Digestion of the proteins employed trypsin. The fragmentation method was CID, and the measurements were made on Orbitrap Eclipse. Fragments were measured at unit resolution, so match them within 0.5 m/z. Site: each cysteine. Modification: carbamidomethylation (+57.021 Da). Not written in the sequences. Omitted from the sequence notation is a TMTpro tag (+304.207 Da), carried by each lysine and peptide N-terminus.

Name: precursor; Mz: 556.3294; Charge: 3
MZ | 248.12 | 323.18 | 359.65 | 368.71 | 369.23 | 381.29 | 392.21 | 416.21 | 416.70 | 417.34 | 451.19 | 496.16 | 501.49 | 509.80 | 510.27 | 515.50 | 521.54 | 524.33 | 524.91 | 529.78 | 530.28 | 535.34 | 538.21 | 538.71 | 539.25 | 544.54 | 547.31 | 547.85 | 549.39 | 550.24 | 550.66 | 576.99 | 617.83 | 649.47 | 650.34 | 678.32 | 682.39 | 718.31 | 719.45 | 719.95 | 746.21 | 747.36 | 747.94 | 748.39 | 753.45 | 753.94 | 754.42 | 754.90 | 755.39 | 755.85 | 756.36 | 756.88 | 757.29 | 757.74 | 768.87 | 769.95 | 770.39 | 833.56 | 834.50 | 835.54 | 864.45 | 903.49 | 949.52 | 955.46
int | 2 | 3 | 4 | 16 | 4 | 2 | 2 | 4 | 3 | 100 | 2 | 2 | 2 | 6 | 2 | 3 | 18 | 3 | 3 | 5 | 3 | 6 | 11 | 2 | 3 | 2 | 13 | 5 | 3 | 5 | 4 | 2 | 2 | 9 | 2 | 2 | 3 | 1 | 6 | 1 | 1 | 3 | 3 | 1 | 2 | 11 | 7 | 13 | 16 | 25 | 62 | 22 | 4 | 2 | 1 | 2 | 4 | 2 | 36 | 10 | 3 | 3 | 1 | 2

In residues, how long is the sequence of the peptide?
10 residues in total.

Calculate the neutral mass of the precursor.
1665.966 Da, where the mass equals 3 times (m/z − 1.00728).

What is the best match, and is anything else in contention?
{"SLGRDGQPTK": "95%"}

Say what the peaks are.
417.34 → b5++
834.50 → y5
835.54 → y5 isotope
649.47 → y3
535.34 → y2-NH3
509.80 → b7++
833.56 → b5
451.19 → y1
650.34 → y3 isotope

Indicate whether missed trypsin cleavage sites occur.
Missed cleavages: 1; C-terminal to R4.

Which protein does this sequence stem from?
Peptidase S8/S53 domain-containing protein (KY5_5080, A0A291QEW0), residues 628 to 637.